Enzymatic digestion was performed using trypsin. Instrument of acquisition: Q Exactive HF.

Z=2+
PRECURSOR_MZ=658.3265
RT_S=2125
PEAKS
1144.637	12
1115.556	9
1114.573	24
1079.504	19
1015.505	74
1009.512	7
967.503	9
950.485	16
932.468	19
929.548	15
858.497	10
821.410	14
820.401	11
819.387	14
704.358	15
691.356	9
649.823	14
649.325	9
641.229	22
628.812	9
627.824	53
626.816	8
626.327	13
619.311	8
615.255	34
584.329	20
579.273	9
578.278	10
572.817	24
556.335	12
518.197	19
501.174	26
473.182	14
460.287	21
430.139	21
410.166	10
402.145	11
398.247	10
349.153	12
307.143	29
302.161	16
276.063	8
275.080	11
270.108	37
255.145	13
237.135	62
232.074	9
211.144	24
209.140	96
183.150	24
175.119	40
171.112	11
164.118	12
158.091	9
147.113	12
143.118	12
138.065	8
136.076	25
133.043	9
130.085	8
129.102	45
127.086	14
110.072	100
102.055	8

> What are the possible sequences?
HVM(ox)IDEDLTAR - 0.90

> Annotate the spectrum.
[(175.12, "y1 +R"), (460.29, "y4 +LTA"), (704.36, "y6 +ED"), (819.39, "y7 +D"), (932.47, "y8 +I"), (1079.50, "y9 +M(ox)"), (237.14, "b2 +HV"), (158.09, "y1-NH3"), (1015.51, "y9-CH4SO"), (1114.57, "y10-CH4SO"), (209.14, "a2"), (102.06, "Imm-E"), (110.07, "Imm-H")]

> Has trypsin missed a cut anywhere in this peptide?
No, none.

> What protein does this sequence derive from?
Protein kinase domain-containing protein (DPMN_108067, A0A9D4K8C6), residues 321 to 331.

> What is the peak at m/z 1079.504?
Identity of m/z 1079.504: y9 - the last 9 residues (MIDEDLTAR), charge 1+.

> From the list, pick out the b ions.
b2.